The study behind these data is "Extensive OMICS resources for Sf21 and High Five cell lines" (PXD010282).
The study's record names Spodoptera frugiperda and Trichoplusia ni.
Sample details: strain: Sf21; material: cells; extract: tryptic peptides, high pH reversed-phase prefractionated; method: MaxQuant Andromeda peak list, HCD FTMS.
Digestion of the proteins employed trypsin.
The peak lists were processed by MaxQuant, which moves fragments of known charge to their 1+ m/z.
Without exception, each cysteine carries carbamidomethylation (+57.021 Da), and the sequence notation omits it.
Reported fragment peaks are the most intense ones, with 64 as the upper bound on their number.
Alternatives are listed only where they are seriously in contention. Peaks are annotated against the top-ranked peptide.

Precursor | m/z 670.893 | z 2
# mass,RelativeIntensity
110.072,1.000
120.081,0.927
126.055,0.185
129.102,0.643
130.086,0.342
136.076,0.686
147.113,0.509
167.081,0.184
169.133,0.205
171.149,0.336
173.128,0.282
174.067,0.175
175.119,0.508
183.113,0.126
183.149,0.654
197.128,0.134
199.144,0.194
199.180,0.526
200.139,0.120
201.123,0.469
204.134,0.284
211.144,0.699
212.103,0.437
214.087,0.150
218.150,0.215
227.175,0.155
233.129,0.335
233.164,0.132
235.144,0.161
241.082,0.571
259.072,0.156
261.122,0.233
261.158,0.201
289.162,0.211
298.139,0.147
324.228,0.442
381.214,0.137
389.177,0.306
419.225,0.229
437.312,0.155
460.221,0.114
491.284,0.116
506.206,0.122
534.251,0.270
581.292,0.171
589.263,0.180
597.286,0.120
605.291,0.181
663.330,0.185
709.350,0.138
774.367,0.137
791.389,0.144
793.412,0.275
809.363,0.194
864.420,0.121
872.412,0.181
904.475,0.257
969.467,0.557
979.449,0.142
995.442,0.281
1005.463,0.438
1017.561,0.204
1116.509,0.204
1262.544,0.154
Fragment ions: y1 +K (147.113) | y2 +G (204.134) | y5 +TSV (491.284) | y7 +GD (663.330) | y8 +Q (791.389) | y9 +L (904.475) | y10 +L (1017.561) | b2 +LP (211.144) | b3 +I (324.228) | b4 +L (437.312) | y1-H2O (129.102) | y1-NH3 (130.086) | y8-NH3 (774.367) | a2 (183.149)
Leading candidate: LPILLQGDTSVGK, probability 99%
Modified residues: none | Molecular formula: C60H105N15O19 | Explained intensity: 26% | Bond coverage: 8 of 12 | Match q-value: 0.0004 | Measured neutral mass: 1339.771 Da